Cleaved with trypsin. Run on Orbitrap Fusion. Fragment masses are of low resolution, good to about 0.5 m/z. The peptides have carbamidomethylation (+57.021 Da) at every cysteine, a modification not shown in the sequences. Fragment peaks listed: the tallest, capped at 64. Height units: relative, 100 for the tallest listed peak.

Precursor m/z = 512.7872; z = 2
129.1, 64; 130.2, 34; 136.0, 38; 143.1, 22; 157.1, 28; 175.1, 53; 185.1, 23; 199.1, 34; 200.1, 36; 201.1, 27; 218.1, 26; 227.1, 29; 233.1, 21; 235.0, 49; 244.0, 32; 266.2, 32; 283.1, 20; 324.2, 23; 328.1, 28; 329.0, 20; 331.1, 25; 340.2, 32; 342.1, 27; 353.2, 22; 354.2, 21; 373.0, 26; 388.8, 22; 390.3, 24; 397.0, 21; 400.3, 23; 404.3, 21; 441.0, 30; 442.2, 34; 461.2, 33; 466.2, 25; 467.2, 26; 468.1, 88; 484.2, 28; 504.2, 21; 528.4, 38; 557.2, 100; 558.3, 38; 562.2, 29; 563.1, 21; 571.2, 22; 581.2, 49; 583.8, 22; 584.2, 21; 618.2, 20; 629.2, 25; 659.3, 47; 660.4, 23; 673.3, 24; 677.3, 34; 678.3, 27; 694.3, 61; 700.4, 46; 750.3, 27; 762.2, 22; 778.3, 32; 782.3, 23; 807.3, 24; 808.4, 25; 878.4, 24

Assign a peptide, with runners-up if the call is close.
1. [Gln->pyro-Glu]-QLKDPEIAK	firm, 99%

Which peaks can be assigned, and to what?
129.1 -> y1-H2O, 200.1 -> y2-H2O, 218.1 -> y2, 331.1 -> y3, 353.2 -> b3, 468.1 -> b4, 557.2 -> y5, 558.3 -> y5 isotope, 694.3 -> b6, 807.3 -> b7, 878.4 -> b8

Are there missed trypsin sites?
1 missed, following K3.

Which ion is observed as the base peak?
m/z 557.2 corresponds to y5, i.e. the last 5 residues (PEIAK), charge 1+.

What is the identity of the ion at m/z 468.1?
The ion observed at m/z 468.1 is b4. It represents the first 4 residues (QLKD), charge 1+.

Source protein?
Substrate-binding region of ABC-type glycine betaine transport system (Tery_1458, Q115S6), residues 139 to 147.